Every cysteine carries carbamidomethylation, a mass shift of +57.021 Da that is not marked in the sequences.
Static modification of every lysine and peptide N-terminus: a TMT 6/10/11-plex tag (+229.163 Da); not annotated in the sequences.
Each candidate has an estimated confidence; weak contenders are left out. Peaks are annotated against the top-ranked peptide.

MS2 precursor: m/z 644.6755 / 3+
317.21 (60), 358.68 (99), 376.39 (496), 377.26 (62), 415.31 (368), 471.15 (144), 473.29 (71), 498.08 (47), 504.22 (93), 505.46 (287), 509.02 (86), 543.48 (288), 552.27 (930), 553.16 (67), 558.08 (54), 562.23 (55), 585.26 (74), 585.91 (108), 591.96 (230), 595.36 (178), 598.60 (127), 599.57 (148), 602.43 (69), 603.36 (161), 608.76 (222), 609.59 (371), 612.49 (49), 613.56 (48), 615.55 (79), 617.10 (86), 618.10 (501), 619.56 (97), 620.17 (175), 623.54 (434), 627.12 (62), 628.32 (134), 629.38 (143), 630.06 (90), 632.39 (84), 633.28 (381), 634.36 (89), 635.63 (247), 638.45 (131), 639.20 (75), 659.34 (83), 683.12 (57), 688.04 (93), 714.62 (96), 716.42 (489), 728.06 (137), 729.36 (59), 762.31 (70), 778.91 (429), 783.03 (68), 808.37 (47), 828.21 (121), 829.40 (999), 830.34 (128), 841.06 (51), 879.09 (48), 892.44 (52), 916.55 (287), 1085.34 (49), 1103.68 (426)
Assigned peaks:
- 829.40: b_6
- 552.27: y_7 2+
- 376.39: y_1
- 716.42: b_5
- 778.91: b_12 2+
- 1103.68: y_7
- 633.28: y_3
- 415.31: b_6 2+
- 543.48: y_7-H2O 2+
- 505.46: y_2
- 608.76: y_8 2+
- 830.34: b_6 isotope
- 585.91: b_9 2+
- 714.62: b_11 2+
- 504.22: y_6 2+
- 634.36: y_3 isotope
- 615.55: y_3-H2O
- 762.31: y_4
- 377.26: y_1 isotope
- 317.21: y_3 2+
Candidate: AMGQVLPDEEQEK [high]
Precursor error: -1.5 ppm
Matched intensity: 53%
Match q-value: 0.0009
Protein match: Ribosomal biogenesis protein LAS1L (Las1l, A2BE28)
Species: Mus musculus
Residues the ladder does not order: A1-V5, D8-E9

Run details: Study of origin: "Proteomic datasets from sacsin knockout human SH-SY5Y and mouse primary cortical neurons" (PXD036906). Organism: Mus musculus. Cleaved with trypsin. Fragmentation by CID. MS2 resolution: low (0.5 m/z tolerance).